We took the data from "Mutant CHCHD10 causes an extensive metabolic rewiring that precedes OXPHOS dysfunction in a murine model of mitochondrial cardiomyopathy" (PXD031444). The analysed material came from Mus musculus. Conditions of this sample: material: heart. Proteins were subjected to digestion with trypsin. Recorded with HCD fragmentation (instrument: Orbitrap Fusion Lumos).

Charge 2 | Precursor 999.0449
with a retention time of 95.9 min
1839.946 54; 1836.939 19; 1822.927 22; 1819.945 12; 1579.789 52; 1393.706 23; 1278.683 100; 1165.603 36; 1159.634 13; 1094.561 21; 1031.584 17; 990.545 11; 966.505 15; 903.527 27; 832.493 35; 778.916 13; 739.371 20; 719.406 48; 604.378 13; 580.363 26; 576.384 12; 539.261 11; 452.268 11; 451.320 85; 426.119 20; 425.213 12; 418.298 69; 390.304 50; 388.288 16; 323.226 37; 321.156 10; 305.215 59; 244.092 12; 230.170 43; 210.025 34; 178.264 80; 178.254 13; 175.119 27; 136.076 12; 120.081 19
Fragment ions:
175.119,y1 +R
425.213,y3 +SY
539.261,y4 +N
739.371,y6 +SL
966.505,y8 +QV
1094.561,y9 +Q
1165.603,y10 +A
1278.683,y11 +L
1393.706,y12 +D
1579.789,y13 +W
418.298,b1 +(tmtpro)-I
604.378,b2 +W
719.406,b3 +D
832.493,b4 +L
903.527,b5 +A
1031.584,b6 +Q
1159.634,b7 +Q
321.156,y2-NH3
390.304,a1
576.384,a2
136.076,Y immonium
305.215,intact tag
Candidate sequences:
1. (tmtpro)-IWDLAQQVSLNSYR	high, 99%
Theoretical neutral mass: 1996.0703 Da
Error: +2.5 ppm
Matched intensity: 56%
Bond coverage: 11 of 13
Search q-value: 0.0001
Protein: Methylosome protein WDR77 (Wdr77, Q99J09)
Residues: 151-164
Protein's organism: Mus musculus
Observed mass: 1996.075 Da